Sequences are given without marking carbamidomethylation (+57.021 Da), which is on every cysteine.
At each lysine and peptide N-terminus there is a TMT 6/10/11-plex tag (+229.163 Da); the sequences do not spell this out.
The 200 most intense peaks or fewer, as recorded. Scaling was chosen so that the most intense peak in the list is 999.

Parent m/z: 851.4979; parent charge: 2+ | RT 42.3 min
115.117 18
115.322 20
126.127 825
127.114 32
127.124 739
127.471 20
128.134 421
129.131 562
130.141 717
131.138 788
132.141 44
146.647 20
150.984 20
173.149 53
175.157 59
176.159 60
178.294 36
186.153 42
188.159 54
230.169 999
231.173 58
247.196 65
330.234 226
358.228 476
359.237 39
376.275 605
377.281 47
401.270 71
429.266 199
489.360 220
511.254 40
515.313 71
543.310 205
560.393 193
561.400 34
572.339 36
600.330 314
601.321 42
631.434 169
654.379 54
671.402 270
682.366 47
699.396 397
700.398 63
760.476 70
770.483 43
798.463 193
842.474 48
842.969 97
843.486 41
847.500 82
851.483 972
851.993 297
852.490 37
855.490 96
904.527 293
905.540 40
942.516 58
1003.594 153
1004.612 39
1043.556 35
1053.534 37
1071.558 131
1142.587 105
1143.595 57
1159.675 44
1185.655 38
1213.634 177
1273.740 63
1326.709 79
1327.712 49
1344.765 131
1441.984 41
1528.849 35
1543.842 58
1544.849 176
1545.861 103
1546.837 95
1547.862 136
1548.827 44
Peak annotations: 376.275 y1 +K; 489.360 y2 +I; 560.393 y3 +A; 631.434 y4 +A; 760.476 y5 +E; 847.500 y6 +S; 904.527 y7 +G; 1003.594 y8 +V; 1159.675 y10 +GV; 1273.740 y11 +N; 1344.765 y12 +A; 358.228 b1 +Q; 429.266 b2 +A; 543.310 b3 +N; 600.330 b4 +G; 699.396 b5 +V; 798.463 b6 +V; 855.490 b7 +G; 942.516 b8 +S; 1071.558 b9 +E; 1142.587 b10 +A; 1213.634 b11 +A; 1326.709 b12 +I; 682.366 b5-NH3; 1053.534 b9-H2O; 330.234 a1; 401.270 a2; 515.313 a3; 671.402 a5; 842.969 precursor-NH3^2+; 230.169 whole tag; 126.127 reporter ion; 127.124 reporter ion; 128.134 reporter ion; 129.131 reporter ion; 130.141 reporter ion; 131.138 reporter ion; 132.141 reporter ion 13C; 231.173 whole tag 13C; 377.281 y1 13C; 561.400 y3 13C; 700.398 b5 13C; 1143.595 b10 13C; 1327.712 b12 13C
Proposed peptides:
1) QANGVVGSEAAIK (very high)
Precursor mass error: -0.8 ppm
Cleavages seen: 12 of 12
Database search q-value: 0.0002
Taxon: Mus musculus
Order taken from the database: none

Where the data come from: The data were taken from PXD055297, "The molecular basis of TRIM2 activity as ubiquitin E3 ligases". Species in the dataset: Homo sapiens and Mus musculus. Recorded for this sample: method: TMT isobaric labelling, high pH reversed-phase fractionation, nanoLC-MS/MS DDA; fraction: fraction 10. Proteins were subjected to digestion with trypsin. Peptides were fragmented with HCD.